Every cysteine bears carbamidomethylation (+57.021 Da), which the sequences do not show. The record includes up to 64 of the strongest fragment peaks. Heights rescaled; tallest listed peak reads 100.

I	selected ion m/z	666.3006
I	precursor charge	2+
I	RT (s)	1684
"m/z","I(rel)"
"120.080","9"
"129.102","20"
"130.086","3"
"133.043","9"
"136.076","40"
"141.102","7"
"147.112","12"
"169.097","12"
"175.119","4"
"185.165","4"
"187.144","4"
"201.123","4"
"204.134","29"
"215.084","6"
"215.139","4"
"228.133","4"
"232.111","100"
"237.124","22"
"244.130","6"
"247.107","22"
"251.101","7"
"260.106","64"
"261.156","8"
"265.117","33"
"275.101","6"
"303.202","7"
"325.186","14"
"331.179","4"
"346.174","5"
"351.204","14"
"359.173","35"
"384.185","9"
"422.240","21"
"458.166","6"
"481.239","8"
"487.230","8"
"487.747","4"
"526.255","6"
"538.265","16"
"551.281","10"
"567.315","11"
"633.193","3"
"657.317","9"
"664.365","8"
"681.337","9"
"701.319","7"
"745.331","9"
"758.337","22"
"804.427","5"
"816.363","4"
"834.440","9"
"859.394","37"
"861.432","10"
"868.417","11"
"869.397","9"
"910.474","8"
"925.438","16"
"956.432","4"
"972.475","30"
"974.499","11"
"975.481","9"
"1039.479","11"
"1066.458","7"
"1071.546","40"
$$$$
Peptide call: EYNGGM(ox)LEAFGK
How sure: high, 99%
Formula: C58H86N14O20S | Bonds covered: 9 of 11 | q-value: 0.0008 | Precursor neutral mass: 1330.587 Da | Stretches of unproven order: E1-Y2, G5-M6
Fragment assignments: {"147.112": "y1+", "204.134": "y2+", "351.204": "y3+", "422.240": "y4+", "551.281": "y5+", "664.365": "y6+", "868.417": "y8+", "925.438": "y9+", "1039.479": "y10+", "129.102": "y1-H2O+", "130.086": "y1-NH3+", "804.427": "y8-CH4SO+", "975.481": "y10-CH4SO+", "275.101": "b2-H2O+", "265.117": "a2+", "120.080": "immonium F", "136.076": "immonium Y"}

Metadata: The digestion used trypsin. Fragmentation used: HCD.